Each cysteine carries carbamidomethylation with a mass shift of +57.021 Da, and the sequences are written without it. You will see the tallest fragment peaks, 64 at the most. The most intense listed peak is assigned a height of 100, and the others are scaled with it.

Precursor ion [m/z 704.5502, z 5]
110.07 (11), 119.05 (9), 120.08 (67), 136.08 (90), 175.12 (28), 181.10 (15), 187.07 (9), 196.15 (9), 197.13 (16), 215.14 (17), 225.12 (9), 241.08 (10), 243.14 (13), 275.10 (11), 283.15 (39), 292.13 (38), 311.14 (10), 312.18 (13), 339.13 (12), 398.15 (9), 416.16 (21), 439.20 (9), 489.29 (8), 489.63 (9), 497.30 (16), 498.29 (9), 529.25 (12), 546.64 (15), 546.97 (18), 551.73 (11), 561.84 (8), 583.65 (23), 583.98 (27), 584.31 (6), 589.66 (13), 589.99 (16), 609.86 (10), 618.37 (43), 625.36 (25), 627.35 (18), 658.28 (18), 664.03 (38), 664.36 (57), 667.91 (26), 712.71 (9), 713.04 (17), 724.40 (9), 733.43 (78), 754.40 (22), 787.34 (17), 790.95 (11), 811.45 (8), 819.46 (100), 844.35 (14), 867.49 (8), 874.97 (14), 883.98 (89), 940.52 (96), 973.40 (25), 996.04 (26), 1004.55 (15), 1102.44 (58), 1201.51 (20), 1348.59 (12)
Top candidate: DYHIEEGEEVFYQLEGDMVLRVLEQGKHR
Probability correct: 99%
Other possibilities: none close
Error: +6.0 ppm
Bonds covered: 24 of 28
Protein match: 3-hydroxyanthranilate 3,4-dioxygenase (HAAO, P46952)
Protein positions: 45-73
Protein's organism: Homo sapiens
Annotated peaks: 819.46 (y14^2); 940.52 (y16^2); 136.08 (immonium Y); 883.98 (y15^2); 733.43 (y12^2); 120.08 (immonium F); 1102.44 (b9); 618.37 (y10^2); 283.15 (int(FY-CO)); 292.13 (int(YQ)); 175.12 (y1); 667.91 (y11^2); 996.04 (y17-NH3^2); 625.36 (y5); 973.40 (b8); 754.40 (y6); 416.16 (b3); 1201.51 (b10); 627.35 (y16^3); 658.28 (b5); 546.97 (y14^3 isotope); 215.14 (int(IE-CO)); 787.34 (b6); 497.30 (y4); 589.99 (y15^3 isotope); 1004.55 (y17^2); 546.64 (y14^3); 874.97 (y15-H2O^2); 844.35 (b7); 243.14 (int(IE)); 589.66 (y15^3); 312.18 (y2); 529.25 (b4); 1348.59 (b11); 790.95 (y13^2); 110.07 (immonium H); 551.73 (b9^2); 311.14 (int(FY)); 609.86 (y10-NH3^2); 398.15 (b3-H2O); 489.63 (y12^3 isotope); 439.20 (int(FYQ)); 724.40 (y18^3); 187.07 (int(EG)); 225.12 (int(IE-H2O)); 561.84 (y9^2); 489.29 (y12^3); 867.49 (y7)

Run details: Sample species: Homo sapiens. Peptides were produced with trypsin as the protease. Dissociation method: HCD.